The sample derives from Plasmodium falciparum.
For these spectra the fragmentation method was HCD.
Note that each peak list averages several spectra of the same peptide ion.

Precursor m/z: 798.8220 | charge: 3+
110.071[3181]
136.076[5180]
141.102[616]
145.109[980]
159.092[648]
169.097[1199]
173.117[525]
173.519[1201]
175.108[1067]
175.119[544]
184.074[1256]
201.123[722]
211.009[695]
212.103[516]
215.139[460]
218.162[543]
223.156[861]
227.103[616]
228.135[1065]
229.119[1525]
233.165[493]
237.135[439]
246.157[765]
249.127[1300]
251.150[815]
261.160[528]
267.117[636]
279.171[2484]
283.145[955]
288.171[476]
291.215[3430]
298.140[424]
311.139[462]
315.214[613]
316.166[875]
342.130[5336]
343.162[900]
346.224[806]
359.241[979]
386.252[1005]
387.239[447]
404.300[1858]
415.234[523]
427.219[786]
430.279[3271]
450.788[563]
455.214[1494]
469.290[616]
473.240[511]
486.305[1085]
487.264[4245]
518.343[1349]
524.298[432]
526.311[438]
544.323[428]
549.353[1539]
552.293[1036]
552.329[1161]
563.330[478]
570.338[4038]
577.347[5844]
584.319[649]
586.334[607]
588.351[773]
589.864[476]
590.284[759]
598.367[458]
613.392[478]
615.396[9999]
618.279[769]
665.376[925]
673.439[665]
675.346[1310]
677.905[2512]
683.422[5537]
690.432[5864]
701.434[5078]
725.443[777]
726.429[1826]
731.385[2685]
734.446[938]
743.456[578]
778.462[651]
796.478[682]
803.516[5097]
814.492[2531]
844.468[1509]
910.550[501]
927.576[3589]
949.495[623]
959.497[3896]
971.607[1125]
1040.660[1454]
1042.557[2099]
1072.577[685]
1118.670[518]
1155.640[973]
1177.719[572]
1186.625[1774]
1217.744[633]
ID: (+144.10)-TLAFILPAFVHILAQPNLK(+144.10) [secure, 99%]
Chemical formula: C111[13C]6H188N26[15N]2O25
Matched intensity: 48%
Bond coverage: 17 of 18
Marked peaks:
110.071	Imm-H
141.102	int. PA-CO
145.109	cleaved tag
169.097	int. PA
212.103	int. PN
218.162	a1+
223.156	int. HI-CO
228.135	int. NL
233.165	int. FI-CO
237.135	int. VH
246.157	b1+
251.150	int. HI
261.160	int. FI
291.215	y1+
316.166	int. PAF
359.241	b2+
404.300	y2+
415.234	int. PAFV
430.279	b3+
518.343	y3+
549.353	a4+
552.293	int. PAFVH
577.347	b4+
598.367	y4-NH3+
615.396	y4+
665.376	int. PAFVHI
677.905	b11++
690.432	b5+
725.443	b12-H2O++
726.429	y5-NH3+
734.446	b12++
743.456	y5+
796.478	y13++
803.516	b6+
814.492	y6+
910.550	y7-NH3+
927.576	y7+
971.607	b8+
1040.660	y8+
1118.670	b9+
1177.719	y9+
1217.744	b10+